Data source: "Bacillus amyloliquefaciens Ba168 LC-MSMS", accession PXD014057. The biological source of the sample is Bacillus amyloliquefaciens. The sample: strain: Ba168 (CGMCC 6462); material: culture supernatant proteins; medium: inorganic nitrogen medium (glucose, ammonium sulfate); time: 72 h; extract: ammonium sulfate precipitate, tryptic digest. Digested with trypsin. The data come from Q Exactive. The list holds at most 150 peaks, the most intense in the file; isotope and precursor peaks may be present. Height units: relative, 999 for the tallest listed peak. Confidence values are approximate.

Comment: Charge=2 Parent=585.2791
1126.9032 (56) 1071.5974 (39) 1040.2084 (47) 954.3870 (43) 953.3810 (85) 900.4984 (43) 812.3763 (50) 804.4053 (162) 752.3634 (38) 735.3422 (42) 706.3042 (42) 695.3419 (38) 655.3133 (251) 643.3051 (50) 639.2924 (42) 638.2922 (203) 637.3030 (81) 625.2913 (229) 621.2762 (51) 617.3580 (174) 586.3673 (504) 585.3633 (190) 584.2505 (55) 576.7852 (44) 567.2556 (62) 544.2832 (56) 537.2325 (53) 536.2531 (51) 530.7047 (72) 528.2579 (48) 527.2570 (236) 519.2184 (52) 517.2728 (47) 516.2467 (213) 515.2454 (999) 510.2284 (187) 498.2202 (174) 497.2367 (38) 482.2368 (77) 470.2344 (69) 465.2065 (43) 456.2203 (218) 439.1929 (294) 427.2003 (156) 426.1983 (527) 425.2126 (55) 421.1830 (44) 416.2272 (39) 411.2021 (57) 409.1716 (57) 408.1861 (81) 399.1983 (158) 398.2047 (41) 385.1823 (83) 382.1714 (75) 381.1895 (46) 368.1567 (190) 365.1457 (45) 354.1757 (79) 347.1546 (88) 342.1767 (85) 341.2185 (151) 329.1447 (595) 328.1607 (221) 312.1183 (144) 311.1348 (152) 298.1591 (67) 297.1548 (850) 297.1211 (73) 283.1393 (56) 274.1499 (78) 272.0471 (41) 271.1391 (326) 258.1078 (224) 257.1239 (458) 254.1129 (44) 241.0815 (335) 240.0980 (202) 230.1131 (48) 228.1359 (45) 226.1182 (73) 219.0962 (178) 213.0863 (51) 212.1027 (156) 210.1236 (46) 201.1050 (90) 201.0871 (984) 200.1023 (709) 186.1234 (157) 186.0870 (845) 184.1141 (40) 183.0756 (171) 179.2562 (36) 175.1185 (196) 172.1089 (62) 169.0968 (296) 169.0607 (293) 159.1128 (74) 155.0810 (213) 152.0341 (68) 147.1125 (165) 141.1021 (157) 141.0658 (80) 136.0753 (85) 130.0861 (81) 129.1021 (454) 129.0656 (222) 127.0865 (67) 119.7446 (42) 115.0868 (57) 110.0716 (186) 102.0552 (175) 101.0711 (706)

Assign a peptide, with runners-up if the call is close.
  GQAQAAQPAQEA - 99%

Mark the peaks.
- 219.10: y2
- 347.15: y3
- 515.25: y5
- 643.31: y6
- 186.09: b2
- 257.12: b3
- 385.18: b4
- 456.22: b5
- 527.26: b6
- 655.31: b7
- 752.36: b8
- 201.09: y2-H2O
- 329.14: y3-H2O
- 497.24: y5-H2O
- 498.22: y5-NH3
- 625.29: y6-H2O
- 169.06: b2-NH3
- 240.10: b3-NH3
- 368.16: b4-NH3
- 439.19: b5-NH3
- 510.23: b6-NH3
- 637.30: b7-H2O
- 638.29: b7-NH3
- 735.34: b8-NH3
- 271.14: internal-AQA
- 297.15: internal-AQP
- 328.16: internal-QAQ
- 342.18: internal-AQAA
- 399.20: internal-QAQA
- 425.21: internal-QPAQ
- 426.20: internal-PAQE
- 101.07: imm. Q
- 102.06: imm. E
- 298.16: internal-AQP iso1
- 427.20: internal-PAQE iso1
- 516.25: y5 iso1
- 528.26: b6 iso1
- 639.29: b7-NH3 iso1

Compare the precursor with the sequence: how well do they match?
theoretical_mz=585.2809; error=-3.1 ppm.